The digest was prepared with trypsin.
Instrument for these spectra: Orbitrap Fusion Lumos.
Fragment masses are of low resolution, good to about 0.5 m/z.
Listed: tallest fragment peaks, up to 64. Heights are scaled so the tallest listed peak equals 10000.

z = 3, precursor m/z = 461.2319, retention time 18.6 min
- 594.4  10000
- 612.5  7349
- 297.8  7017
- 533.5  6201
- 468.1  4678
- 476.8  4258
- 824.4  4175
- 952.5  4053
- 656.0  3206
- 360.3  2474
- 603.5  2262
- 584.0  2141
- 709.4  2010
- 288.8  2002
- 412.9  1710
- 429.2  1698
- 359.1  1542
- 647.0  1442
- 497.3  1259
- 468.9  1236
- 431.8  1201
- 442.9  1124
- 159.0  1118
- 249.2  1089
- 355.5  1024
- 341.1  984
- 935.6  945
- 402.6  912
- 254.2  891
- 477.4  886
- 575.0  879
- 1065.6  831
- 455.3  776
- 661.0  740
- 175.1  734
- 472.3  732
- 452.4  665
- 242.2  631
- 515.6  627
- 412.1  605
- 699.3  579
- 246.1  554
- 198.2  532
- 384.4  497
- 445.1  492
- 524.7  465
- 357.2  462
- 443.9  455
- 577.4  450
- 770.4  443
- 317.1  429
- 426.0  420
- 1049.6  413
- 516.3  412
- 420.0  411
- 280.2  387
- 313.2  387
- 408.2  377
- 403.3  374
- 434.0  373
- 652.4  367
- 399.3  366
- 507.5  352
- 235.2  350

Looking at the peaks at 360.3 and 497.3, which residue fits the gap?
The difference is 137.0, which corresponds to histidine (H), residue mass 137.1.

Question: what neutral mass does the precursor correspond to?
Using (m/z − 1.00728) × 3, the mass is 1380.674 Da.

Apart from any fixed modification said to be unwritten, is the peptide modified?
No, none to report.

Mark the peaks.
594.4: y5
612.5: y11^2
297.8: y5^2
533.5: y9^2
476.8: y8^2
824.4: y7
952.5: y8
656.0: y12^2
360.3: y3
603.5: y11-18^2
584.0: y10^2
709.4: y6
412.9: y7^2
647.0: y12-18^2
497.3: y4
159.0: b2
249.2: y4^2
355.5: y6^2
575.0: y10-18^2
1065.6: y9
175.1: y1
198.2: b3-18
577.4: y5-17
770.4: b8-18
317.1: b4

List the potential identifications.
ASGTLQDDPHGKR
Match probability: 99%

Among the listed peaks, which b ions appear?
b2 and b4.